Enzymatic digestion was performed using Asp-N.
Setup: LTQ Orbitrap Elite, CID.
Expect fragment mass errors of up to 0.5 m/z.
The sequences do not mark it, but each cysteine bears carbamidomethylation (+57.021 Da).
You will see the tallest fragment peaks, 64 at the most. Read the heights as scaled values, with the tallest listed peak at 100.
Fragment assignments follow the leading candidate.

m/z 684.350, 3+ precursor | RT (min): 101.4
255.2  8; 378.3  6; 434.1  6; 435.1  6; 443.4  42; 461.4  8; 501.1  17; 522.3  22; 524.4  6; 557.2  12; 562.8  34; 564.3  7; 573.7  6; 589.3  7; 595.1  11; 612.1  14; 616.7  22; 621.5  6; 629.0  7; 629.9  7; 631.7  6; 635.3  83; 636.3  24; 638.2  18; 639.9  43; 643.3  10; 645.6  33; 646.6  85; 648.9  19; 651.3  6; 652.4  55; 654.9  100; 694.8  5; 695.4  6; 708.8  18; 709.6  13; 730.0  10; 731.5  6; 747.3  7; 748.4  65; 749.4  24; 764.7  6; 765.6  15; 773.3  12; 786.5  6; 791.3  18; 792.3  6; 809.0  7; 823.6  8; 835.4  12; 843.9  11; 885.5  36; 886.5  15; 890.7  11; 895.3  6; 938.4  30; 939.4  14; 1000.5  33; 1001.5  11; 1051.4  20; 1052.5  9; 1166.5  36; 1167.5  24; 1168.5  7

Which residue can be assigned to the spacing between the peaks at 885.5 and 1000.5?
The difference is 115.0, which corresponds to aspartate (D), residue mass 115.0.

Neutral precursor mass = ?
Result 2050.028 Da; calc: (m/z − 1.00728) × 3.

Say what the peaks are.
ion	m/z
y4	522.3
y5	635.3
y6	748.4
y7	885.5
y7^2	443.4
y8	1000.5
y8^2	501.1
y9^2	557.2
y14^2	809.0
y15^2	890.7
b5	589.3
b7	791.3
b8	938.4
b9	1051.4
b10	1166.5
b11^2	652.4
b12^2	708.8
b13^2	765.6
b14^2	843.9
b14^3	562.8
b16^3	654.9
y6-17	731.5
b7-18	773.3
b11-18^2	643.3
y5 isotope	636.3
y6 isotope	749.4
b7 isotope	792.3
y7 isotope	886.5
b8 isotope	939.4
y8 isotope	1001.5
b9 isotope	1052.5
b10 isotope	1167.5

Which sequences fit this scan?
#1 DRYPGTTFIDHLIRFEA: confident, 99%

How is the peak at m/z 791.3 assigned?
Assignment for m/z 791.3: b7, i.e. the first 7 residues (DRYPGTT), charge 1+.

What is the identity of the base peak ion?
That peak, m/z 654.9, is b16^3: the first 16 residues (DRYPGTTFIDHLIRFE), charge 3+.

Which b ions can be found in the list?
b5, b7, b8, b9, b10, b11, b12, b13, b14 and b16.

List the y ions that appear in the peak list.
y4, y5, y6, y7, y8, y9, y14 and y15.